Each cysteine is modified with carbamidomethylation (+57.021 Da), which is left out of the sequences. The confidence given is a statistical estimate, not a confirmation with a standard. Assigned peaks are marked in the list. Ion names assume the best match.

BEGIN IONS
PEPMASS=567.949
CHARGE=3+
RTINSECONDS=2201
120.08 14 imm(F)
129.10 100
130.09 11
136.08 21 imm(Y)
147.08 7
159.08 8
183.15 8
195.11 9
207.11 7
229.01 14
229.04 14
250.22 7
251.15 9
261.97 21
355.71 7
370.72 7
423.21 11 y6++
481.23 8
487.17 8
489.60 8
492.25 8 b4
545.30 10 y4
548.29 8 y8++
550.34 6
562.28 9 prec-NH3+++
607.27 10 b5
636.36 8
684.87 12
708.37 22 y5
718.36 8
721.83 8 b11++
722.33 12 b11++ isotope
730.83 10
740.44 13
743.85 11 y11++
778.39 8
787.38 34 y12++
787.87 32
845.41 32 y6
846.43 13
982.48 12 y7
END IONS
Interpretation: KSFEDIHHYREQI
Chance of being right: 99%
Modifications: none
Chemical formula: C76H112N22O23
Calculated monoisotopic mass: 1700.8271 Da
Matched intensity: 38%
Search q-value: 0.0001
Protein: GTPase KRas (KRAS, P01116)
Protein positions: 88-100
Species: Homo sapiens
Order taken from the database: F3-E4, R10-E11, Q12-I13

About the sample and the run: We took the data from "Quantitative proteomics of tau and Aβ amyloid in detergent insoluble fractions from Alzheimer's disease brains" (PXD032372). Sample: Homo sapiens. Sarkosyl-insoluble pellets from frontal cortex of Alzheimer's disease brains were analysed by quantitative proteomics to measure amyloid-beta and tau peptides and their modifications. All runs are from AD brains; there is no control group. Digest: Lys-N. Measured on Orbitrap Eclipse (HCD).